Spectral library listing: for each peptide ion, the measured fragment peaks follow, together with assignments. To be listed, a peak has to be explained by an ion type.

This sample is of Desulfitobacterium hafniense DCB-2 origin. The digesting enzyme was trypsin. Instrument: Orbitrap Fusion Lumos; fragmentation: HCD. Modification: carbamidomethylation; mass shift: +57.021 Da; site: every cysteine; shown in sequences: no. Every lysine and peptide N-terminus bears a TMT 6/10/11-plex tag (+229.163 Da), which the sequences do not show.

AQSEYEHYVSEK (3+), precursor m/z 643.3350
102.055 6 imm E
110.072 86 imm H
136.076 31 imm Y
230.171 25 tag ion
235.145 4 int. YV-CO
239.114 2 int. EH-CO
249.099 4 int. EH-H2O
263.140 1 int. YV
267.110 6 int. EH
273.135 9 int. HY-CO
273.213 2 a(1)
293.114 3 int. EY
301.130 7 int. HY
301.208 8 b(1)
376.277 21 y(1)
401.272 2 a(2)
412.163 1 int. YEH-H2O
429.268 11 b(2)
430.173 3 int. YEH
487.309 2 y(2)-H2O
488.306 2 a(3)
496.276 2 y(6)++
498.289 2 b(3)-H2O
505.321 12 y(2)
516.300 9 b(3)
528.754 2 b(7)-H2O++
537.759 26 b(7)++
574.343 2 y(3)-H2O
592.353 59 y(3)
617.348 12 a(4)
619.291 4 b(8)++
627.332 3 b(4)-H2O
645.343 53 b(4)
673.411 2 y(4)-H2O
691.421 53 y(4)
780.412 11 a(5)
808.407 37 b(5)
836.475 2 y(5)-H2O
854.485 32 y(5)
909.455 23 a(6)
919.439 2 b(6)-H2O
937.450 100 b(6)
991.545 3 y(6)
1046.514 3 a(7)
1074.509 5 b(7)
Probability correct: 0.99